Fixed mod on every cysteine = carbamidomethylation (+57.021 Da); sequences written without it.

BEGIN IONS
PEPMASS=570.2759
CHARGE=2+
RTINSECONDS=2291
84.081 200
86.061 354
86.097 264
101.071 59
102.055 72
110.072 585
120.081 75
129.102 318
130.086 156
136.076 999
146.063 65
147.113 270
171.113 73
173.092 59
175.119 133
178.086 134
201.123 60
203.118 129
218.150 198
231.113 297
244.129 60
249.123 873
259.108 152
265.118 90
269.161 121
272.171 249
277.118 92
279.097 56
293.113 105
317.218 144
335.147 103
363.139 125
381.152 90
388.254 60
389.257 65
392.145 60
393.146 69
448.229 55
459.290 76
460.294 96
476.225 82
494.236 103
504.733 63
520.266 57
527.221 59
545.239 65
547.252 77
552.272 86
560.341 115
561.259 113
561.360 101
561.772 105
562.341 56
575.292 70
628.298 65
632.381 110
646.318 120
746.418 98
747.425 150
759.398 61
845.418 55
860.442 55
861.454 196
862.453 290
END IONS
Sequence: EGGHIVYDHL
Est. probability: 75%
What each peak is: 136.076 = Imm-Y; 110.072 = Imm-H; 86.097 = Imm-L/I; 363.139 = b4-H2O; 269.161 = y2; 646.318 = y5; 494.236 = b5; 381.152 = b4; 476.225 = b5-H2O; 547.252 = y4; 102.055 = a1; 575.292 = b6-H2O; 504.733 = b9++; 759.398 = y6

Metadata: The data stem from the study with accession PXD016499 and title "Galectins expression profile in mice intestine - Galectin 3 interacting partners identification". The material is from Mus musculus. Experimental condition: strain: C57BL/6; material: jejunum enterocytes. Proteins were subjected to digestion with trypsin. Fragmentation type: HCD.